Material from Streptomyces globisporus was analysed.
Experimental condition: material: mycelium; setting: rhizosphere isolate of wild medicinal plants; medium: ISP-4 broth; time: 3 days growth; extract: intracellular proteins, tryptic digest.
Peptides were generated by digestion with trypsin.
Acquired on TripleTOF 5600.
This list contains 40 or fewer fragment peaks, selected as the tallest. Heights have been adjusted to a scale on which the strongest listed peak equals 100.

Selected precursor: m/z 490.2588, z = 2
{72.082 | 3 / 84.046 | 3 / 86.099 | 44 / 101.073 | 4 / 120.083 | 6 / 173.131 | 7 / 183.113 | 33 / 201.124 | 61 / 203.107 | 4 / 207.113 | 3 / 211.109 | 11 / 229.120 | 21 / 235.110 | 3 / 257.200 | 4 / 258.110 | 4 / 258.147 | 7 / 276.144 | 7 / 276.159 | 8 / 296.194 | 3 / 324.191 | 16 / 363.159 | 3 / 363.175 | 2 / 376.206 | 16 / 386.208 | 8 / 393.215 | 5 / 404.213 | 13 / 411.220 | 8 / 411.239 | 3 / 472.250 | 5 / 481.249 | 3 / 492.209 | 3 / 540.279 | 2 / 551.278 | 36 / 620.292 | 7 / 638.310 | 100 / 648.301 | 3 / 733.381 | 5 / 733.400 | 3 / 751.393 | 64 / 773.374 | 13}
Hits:
* EVLSFQEK, 0.99
Elemental formula: C44H70N10O15
Monoisotopic mass: 978.5022 Da
Explained intensity: 82%
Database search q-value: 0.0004
Measured neutral mass: 978.503 Da
Order not fixed by the main ion series: E1-V2, E7-K8
Fragment matches: 276.159 y2, 404.213 y3, 551.278 y4, 276.144 y4^2, 638.310 y5, 751.393 y6, 376.206 y6^2, 229.120 b2, 258.147 y2-H2O, 386.208 y3-H2O, 620.292 y5-H2O, 733.381 y6-H2O, 211.109 b2-H2O, 324.191 b3-H2O, 411.220 b4-H2O, 201.124 a2, 481.249 p-H2O^2, 258.110 int. QE, 492.209 int. SFQE, 72.082 Imm-V, 86.099 Imm-L/I, 120.083 Imm-F